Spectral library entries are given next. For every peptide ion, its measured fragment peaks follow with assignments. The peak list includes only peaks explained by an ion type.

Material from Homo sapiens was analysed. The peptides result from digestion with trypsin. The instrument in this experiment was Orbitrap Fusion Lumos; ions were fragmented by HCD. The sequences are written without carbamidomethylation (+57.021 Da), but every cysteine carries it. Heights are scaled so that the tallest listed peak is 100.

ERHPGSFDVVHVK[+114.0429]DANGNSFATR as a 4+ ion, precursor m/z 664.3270
172.071 [9] <internal NG>
175.120 [11] <y1>
286.150 [13] <b2>
347.205 [64] <y3>
423.212 [46] <b3>
454.706 [11] <b8-H2O(2+)>
463.710 [35] <b8(2+)>
464.214 [36] <b8(2+) isotope>
494.274 [66] <y4>
513.245 [42] <b9(2+)>
581.305 [100] <y5>
631.311 [25] <b11(2+)>
631.811 [30] <b11(2+) isotope>
659.832 [18] <prec-H2O(4+)>
660.073 [36] <prec-NH3(4+)>
660.325 [60] <prec-NH3(4+) isotope>
660.574 [56] <prec-NH3(4+) 2nd isotope>
680.850 [14] <b12(2+)>
695.346 [26] <y6>
735.355 [13] <y7-NH3>
752.370 [51] <y7>
866.418 [26] <y8>
894.937 [21] <b15(2+)>
922.445 [13] <y16(2+)>
926.411 [28] <b8>
951.965 [16] <b16(2+)>
980.480 [14] <b17(2+)>
1035.457 [15] <y10-NH3>
1124.537 [26] <b10>
Match confidence: confident

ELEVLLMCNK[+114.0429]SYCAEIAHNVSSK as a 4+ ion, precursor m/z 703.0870
201.123 [39] <internal EV-CO>
213.159 [29] <internal VL>
215.139 [71] <a2>
225.124 [48] <b2-H2O>
229.118 [38] <internal EV>
243.134 [49] <b2>
354.167 [89] <b3-H2O>
372.180 [38] <b3>
428.245 [29] <y8(2+)>
453.238 [73] <b4-H2O>
566.322 [31] <b5-H2O>
608.292 [43] <y11(2+)>
671.348 [61] <y6>
704.983 [54] <y17(3+)>
733.346 [78] <y13(2+)>
742.387 [73] <y7>
742.679 [46] <y18(3+)>
743.012 [100] <y18(3+) isotope>
780.367 [64] <y19(3+)>
911.435 [58] <y15(2+)>
984.527 [32] <y9>
991.453 [94] <y16(2+)>
1056.962 [84] <y17(2+)>
1113.515 [34] <y18(2+)>
1170.047 [49] <y19(2+)>
Match confidence: confident